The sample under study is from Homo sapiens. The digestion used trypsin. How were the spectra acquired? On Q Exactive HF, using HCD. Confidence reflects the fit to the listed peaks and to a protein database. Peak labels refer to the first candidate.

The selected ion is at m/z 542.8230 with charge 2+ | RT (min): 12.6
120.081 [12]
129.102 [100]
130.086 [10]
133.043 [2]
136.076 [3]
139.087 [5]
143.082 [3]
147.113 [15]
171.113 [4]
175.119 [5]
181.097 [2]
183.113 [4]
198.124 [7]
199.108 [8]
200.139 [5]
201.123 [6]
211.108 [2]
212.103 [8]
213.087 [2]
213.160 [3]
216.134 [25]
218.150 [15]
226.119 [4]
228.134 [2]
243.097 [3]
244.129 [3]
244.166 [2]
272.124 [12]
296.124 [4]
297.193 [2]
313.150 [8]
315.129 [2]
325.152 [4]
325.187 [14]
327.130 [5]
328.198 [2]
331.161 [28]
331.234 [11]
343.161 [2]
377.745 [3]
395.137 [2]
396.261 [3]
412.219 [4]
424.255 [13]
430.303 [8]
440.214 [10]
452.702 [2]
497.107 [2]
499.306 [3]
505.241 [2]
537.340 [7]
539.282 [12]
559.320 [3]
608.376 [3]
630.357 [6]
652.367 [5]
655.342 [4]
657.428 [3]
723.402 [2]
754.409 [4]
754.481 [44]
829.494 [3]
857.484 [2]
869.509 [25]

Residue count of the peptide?
10 residues long.

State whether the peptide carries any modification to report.
The answer is no.

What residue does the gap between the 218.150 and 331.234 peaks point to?
Difference 113.084, in line with leucine or isoleucine (L/I) (residue mass 113.084).

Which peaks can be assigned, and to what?
129.102 y(1)-H2O, 754.481 y(7), 331.161 b(3), 869.509 y(8), 216.134 b(2), 147.113 y(1), 218.150 y(2), 325.187 internal PNI, 424.255 internal PNIV, 331.234 y(3), 130.086 y(1)-NH3, 440.214 internal DPNI, 199.108 b(2)-NH3, 430.303 y(4), 313.150 b(3)-H2O, 212.103 internal PN, 537.340 internal PNIVI, 198.124 b(2)-H2O, 201.123 y(2)-NH3, 327.130 internal DPN, 200.139 y(2)-H2O, 754.409 b(7), 655.342 b(6), 244.129 internal KD, 608.376 internal PNIVIA, 213.160 internal IV, 377.745 y(7)++, 499.306 y(9)++, 657.428 y(6), 228.134 internal NI, 213.087 internal DP

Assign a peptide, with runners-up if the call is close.
SKDPNIVIAK (high)

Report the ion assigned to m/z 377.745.
mz=377.745; ion=y(7)++; description=the last 7 residues (PNIVIAK), charge 2+

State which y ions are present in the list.
y1, y2, y3, y4, y6, y7, y8 and y9.